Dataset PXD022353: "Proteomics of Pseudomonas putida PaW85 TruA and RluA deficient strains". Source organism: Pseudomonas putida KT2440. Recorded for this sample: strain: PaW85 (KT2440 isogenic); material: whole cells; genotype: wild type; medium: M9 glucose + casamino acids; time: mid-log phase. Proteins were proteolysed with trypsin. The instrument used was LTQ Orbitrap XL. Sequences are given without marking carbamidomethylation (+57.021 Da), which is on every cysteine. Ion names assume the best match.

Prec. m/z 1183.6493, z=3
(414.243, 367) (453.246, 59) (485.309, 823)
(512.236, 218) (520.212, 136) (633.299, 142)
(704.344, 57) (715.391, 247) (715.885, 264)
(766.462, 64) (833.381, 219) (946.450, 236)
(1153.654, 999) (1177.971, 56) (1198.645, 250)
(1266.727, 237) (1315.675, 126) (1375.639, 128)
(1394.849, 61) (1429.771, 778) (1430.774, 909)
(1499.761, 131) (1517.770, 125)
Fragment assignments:
485.309	y(4)
520.212	b(5)
633.299	b(6)
704.344	b(7)
833.381	b(8)
946.450	b(9)
1153.654	y(11)
1177.971	precursor-NH3^3
1198.645	b(23)^2
1266.727	y(12)
1315.675	b(13)
1394.849	y(13)
1430.774	b(28)-H2O^2
1499.761	b(15)-H2O
1517.770	b(15)
Best match: (pyro)-QVGDHLAELGQLATTPEANIIKLPNISASVPQLK
Assignment confidence: 0.90
Next best: n/a
Theoretical neutral mass: 3547.9250 Da; Taxon: Pseudomonas putida; Measured neutral mass: 3547.926 Da; Order not shown by the fragments: Q1-H5, G10-A13, P16-I21, P24-V30, P31-K34